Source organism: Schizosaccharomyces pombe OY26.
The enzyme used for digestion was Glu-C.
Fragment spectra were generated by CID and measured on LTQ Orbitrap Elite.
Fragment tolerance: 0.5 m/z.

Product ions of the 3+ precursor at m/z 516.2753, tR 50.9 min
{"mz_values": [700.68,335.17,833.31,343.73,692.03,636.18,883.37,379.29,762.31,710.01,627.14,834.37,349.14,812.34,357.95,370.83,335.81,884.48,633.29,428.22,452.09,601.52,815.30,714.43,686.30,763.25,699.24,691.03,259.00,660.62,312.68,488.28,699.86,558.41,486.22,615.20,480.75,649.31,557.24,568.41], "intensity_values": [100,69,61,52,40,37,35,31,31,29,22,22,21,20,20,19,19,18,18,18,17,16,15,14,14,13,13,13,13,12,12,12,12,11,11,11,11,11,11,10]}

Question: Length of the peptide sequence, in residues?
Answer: The peptide has 13 residues.

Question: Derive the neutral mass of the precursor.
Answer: Take the m/z, subtract 1.00728, multiply what remains by 3, and you get 1545.804 Da.

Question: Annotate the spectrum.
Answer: y5 at 633.29; y6 at 762.31; y7 at 833.31; y12++ at 710.01; b6 at 714.43; b6++ at 357.95; b11++ at 636.18; b12++ at 700.68; y6 M+1 at 763.25; y7 M+1 at 834.37

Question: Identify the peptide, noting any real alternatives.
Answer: KAKSWIAEKVEEE (0.99)

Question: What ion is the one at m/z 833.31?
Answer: The ion observed at m/z 833.31 is y7. It represents the last 7 residues (AEKVEEE), charge 1+.

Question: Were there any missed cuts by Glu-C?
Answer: Missed cleavages: 3; C-terminal to E8, E11 and E12.